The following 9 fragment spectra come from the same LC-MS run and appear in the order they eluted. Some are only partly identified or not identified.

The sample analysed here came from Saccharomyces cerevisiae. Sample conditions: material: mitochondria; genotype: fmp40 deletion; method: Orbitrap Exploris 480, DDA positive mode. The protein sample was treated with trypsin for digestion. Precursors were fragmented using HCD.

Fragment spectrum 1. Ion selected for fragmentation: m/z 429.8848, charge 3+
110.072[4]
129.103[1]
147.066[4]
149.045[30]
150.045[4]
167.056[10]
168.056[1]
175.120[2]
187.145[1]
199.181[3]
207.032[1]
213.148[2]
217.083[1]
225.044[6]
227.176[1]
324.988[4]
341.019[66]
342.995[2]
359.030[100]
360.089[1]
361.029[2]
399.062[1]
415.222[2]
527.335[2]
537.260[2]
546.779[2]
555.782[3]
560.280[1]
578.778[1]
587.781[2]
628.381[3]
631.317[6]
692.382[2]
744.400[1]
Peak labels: y1 at 175.120; y6 at 692.382; y7^2 at 415.222; y9^2 at 537.260; y10^2 at 587.781; y5-CH4SO at 527.335; y6-CH4SO at 628.381; y10-CH4SO^2 at 555.782; y10-H2O^2 at 578.778; a2 at 187.145; imm H at 110.072
Proposed peptides:
#1 ITDEHTM(+15.99)AVVR: 90%
Mods: oxidation on M7
Bond coverage: 5 of 10
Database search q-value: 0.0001
Species: Saccharomyces cerevisiae
Observed mass: 1286.633 Da
Order taken from the database: D3-E4, T6-V10

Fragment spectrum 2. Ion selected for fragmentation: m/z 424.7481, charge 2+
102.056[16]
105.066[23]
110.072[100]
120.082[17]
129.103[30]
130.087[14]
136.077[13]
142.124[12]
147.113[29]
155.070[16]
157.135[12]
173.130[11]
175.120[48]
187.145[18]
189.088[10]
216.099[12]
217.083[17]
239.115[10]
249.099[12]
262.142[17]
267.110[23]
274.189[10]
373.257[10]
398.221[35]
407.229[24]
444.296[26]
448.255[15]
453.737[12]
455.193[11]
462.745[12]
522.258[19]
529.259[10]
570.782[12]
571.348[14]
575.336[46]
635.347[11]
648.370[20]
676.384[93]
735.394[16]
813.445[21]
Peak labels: y1 at 175.120; y4 at 448.255; y6 at 648.370; y7 at 735.394; a2 at 173.130
Proposed peptides:
#1 LSSIVSSR: 90%
Mods: none
Bond coverage: 4 of 7
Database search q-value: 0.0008
Species: Saccharomyces cerevisiae
Observed mass: 847.482 Da
Order taken from the database: S3-I4, V5-S7
Likely interfering peptide: ITDEHTMAVVR (3+, m/z 424.55): y2 at 274.189; y3 at 373.257; y4 at 444.296; y5 at 575.336; y6 at 676.384; y7 at 813.445

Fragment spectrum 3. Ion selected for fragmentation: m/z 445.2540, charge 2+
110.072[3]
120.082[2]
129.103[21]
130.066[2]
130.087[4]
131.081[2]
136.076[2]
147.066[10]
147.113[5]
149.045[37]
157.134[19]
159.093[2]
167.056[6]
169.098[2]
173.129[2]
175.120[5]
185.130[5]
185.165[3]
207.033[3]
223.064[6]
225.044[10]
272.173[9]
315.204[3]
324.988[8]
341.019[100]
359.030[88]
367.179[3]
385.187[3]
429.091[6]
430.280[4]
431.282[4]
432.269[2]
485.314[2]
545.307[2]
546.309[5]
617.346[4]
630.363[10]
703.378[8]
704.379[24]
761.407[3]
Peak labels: y1 at 147.113; y5 at 630.363; y6 at 761.407; y1-H2O at 129.103; y1-NH3 at 130.087; imm W at 159.093
Proposed peptides:
#1 KMPTWVK: 90%
Mods: none
Bond coverage: 3 of 6
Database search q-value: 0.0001
Species: Saccharomyces cerevisiae
Observed mass: 888.493 Da
Order taken from the database: P3-V6

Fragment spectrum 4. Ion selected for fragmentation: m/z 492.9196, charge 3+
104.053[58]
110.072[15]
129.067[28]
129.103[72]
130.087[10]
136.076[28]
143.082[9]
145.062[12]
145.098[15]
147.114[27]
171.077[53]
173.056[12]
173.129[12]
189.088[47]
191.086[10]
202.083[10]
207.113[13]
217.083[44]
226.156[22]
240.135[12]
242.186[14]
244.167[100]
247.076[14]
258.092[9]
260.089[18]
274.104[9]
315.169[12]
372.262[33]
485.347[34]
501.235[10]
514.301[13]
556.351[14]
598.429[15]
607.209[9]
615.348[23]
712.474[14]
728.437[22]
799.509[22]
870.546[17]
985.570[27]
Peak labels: y1 at 147.114; y2 at 244.167; y3 at 372.262; y4 at 485.347; y5 at 598.429; y6 at 712.474; y7 at 799.509; y8 at 870.546; y9 at 985.570; b2 at 217.083; b3 at 274.104; b6 at 607.209; y1-H2O at 129.103; y1-NH3 at 130.087; y2-H2O at 226.156; a2 at 189.088; int(GS) at 145.062; int(DG) at 173.056; int(SN) at 202.083; int(LK) at 242.186; int(MD) at 247.076; int(DGS) at 260.089; int(SNI) at 315.169; imm M at 104.053
Proposed peptides:
#1 TDGSMDASNILKPK: 99%
Mods: none
Bond coverage: 11 of 13
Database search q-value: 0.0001
Species: Saccharomyces cerevisiae
Observed mass: 1475.737 Da
Order taken from the database: T1-D2, S4-M5

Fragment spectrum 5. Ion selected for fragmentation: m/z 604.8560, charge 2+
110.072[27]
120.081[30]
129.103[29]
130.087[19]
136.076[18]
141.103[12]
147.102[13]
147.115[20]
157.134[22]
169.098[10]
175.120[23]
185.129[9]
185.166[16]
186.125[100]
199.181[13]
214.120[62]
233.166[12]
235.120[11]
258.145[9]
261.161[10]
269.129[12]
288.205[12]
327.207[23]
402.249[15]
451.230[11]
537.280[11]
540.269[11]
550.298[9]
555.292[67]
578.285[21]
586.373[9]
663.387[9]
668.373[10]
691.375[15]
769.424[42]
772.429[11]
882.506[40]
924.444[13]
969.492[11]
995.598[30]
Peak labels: y1 at 147.115; y5 at 555.292; y6 at 668.373; y7 at 769.424; y8 at 882.506; y9 at 995.598; b2 at 214.120; b3 at 327.207; y1-H2O at 129.103; y1-NH3 at 130.087; y5-H2O at 537.280; a2 at 186.125; int(PH) at 235.120; imm H at 110.072
Proposed peptides:
#1 NVIITLPHSSK: 99%
Mods: none
Bond coverage: 6 of 10
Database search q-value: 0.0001
Species: Saccharomyces cerevisiae
Observed mass: 1207.697 Da
Order taken from the database: N1-V2, P7-S10

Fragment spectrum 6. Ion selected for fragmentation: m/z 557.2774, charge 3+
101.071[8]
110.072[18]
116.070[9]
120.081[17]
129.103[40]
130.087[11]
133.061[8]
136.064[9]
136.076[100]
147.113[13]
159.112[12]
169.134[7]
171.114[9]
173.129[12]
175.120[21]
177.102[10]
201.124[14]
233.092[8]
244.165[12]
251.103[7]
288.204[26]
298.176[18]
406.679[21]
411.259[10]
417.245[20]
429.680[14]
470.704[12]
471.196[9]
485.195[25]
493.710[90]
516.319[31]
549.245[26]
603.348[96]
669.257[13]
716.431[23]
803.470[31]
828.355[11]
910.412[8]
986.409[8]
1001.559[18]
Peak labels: y1 at 175.120; y2 at 288.204; y3 at 417.245; y4 at 516.319; y5 at 603.348; y6 at 716.431; y7 at 803.470; y9 at 1001.559; b5 at 669.257; a2 at 251.103; int(SL-CO) at 173.129; int(SL) at 201.124; imm Y at 136.076
Proposed peptides:
#1 YDM(+15.99)KDPTSLSVELR: 99%
Mods: oxidation on M3
Bond coverage: 8 of 13
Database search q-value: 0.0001
Species: Saccharomyces cerevisiae
Observed mass: 1668.810 Da
Order taken from the database: Y1-D5, P6-T7

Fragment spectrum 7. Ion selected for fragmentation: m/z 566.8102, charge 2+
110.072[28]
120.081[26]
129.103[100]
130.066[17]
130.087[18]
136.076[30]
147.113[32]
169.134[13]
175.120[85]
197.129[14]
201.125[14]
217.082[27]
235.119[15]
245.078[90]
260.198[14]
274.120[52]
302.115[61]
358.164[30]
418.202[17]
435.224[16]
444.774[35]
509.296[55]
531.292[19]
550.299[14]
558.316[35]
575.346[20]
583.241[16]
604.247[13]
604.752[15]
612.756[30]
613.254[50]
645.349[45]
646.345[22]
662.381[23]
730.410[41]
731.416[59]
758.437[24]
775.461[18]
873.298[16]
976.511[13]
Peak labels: y1 at 175.120; y4 at 575.346; y5 at 662.381; y6 at 775.461; y7^2 at 444.774; y8^2 at 509.296; b2 at 245.078; b3 at 358.164; y4-NH3 at 558.316; y5-NH3 at 645.349; y6-NH3 at 758.437; a2 at 217.082; int(LS) at 201.125; imm F at 120.081
Proposed peptides:
#1 DELLSPFRR: 99%
Mods: none
Bond coverage: 6 of 8
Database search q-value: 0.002
Species: Saccharomyces cerevisiae
Observed mass: 1131.606 Da
Order taken from the database: P6-R8

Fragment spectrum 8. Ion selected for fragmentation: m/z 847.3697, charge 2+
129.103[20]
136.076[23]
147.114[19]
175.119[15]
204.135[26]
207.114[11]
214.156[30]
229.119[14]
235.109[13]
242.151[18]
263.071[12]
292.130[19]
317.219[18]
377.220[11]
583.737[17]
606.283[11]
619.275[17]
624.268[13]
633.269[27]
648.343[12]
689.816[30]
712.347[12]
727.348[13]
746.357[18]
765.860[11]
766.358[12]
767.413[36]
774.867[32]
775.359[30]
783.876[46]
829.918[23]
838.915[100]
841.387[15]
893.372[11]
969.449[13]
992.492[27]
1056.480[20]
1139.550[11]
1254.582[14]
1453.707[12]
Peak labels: y1 at 175.119; y5 at 712.347; y6 at 841.387; y7 at 969.449; y8 at 1056.480; b2 at 229.119; y9-CH4SO at 1139.550; y10-CH4SO at 1254.582; imm Y at 136.076
Proposed peptides:
#1 VEM(+15.99)DFSQEYM(+15.99)NLR: 90%
Mods: oxidation on M3 and oxidation on M10
Bond coverage: 6 of 12
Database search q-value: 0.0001
Species: Saccharomyces cerevisiae
Observed mass: 1692.725 Da
Order taken from the database: V1-E2, M3-F5, Y9-L12

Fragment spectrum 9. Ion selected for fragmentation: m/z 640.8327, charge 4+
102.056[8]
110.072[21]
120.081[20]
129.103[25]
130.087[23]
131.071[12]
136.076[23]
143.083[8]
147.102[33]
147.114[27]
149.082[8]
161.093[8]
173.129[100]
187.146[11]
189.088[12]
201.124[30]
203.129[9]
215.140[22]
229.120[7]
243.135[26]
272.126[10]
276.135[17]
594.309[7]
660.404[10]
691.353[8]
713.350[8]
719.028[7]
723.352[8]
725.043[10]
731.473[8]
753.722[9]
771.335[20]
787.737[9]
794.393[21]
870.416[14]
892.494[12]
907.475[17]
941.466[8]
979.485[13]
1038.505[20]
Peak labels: y1 at 147.114; y6 at 660.404; y16^2 at 979.485; y19^3 at 753.722; b2 at 201.124; y1-H2O at 129.103; y1-NH3 at 130.087; a2 at 173.129; imm E at 102.056; imm H at 110.072; imm F at 120.081
Proposed peptides:
#1 SLTSTIQQFRDDELEHLDTAIK: 60%
Observed mass: 2559.302 Da